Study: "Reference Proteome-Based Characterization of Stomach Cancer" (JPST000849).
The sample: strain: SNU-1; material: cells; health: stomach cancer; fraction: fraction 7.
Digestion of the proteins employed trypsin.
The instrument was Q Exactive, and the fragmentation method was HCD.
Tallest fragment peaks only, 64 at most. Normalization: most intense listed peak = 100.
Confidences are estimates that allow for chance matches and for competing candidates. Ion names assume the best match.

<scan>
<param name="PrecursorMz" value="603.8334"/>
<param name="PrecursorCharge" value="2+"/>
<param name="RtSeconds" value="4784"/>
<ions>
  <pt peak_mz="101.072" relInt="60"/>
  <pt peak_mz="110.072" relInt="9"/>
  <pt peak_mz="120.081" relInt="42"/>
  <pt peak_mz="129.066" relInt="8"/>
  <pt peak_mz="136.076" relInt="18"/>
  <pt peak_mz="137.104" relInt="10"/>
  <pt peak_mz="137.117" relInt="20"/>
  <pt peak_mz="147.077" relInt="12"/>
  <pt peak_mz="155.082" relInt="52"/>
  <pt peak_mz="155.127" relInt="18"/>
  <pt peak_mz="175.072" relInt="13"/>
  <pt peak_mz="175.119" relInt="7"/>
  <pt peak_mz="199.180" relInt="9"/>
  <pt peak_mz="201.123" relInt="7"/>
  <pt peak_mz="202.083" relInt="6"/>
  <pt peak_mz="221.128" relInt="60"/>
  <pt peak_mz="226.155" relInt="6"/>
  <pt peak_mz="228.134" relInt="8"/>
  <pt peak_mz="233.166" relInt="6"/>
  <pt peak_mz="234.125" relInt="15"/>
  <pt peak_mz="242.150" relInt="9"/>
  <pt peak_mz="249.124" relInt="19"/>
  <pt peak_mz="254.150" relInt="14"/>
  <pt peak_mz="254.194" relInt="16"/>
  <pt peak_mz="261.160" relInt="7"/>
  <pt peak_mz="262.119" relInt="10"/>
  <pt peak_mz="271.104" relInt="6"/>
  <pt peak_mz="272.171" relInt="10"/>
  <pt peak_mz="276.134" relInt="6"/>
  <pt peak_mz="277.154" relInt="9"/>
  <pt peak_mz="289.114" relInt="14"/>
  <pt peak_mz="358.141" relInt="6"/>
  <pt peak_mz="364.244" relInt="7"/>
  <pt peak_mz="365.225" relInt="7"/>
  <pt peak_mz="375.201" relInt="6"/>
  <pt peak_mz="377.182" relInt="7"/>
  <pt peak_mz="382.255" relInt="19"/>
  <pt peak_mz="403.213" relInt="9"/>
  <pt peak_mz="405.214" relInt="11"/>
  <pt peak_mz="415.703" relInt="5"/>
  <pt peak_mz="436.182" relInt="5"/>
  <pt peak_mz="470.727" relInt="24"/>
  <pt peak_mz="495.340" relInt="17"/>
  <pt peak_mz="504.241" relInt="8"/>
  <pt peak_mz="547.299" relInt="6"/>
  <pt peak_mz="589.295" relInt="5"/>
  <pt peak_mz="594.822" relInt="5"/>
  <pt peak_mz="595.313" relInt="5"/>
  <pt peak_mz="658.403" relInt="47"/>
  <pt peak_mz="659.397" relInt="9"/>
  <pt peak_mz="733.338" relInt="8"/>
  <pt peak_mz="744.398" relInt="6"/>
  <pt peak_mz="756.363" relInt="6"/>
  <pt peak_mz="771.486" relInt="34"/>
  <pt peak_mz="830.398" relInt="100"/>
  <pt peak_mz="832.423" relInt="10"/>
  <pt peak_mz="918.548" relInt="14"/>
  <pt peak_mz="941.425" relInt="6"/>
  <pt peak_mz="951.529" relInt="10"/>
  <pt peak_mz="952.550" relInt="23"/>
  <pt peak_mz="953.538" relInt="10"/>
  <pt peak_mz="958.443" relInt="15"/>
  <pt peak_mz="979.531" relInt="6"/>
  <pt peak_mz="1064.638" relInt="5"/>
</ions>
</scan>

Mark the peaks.
101.072 is immonium Q, 120.081 is immonium F, 136.076 is immonium Y, 137.117 is y1-H2O, 147.077 is a2, 155.127 is y1, 175.072 is b2, 254.194 is y2, 271.104 is b3-H2O, 289.114 is b3, 364.244 is y3-H2O, 365.225 is y3-NH3, 375.201 is internal-NFL, 382.255 is y3, 405.214 is internal-YLQ, 436.182 is b4, 495.340 is y4, 594.822 is parent-H2O²⁺, 595.313 is parent-NH3²⁺, 658.403 is y5, 771.486 is y6, 918.548 is y7

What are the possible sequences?
* SSNFLYLQVK(+8.01), probability 0.99

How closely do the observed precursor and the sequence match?
A theoretical m/z of 603.8341 puts the error at -1.1 ppm.

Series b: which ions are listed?
b2, b3 and b4.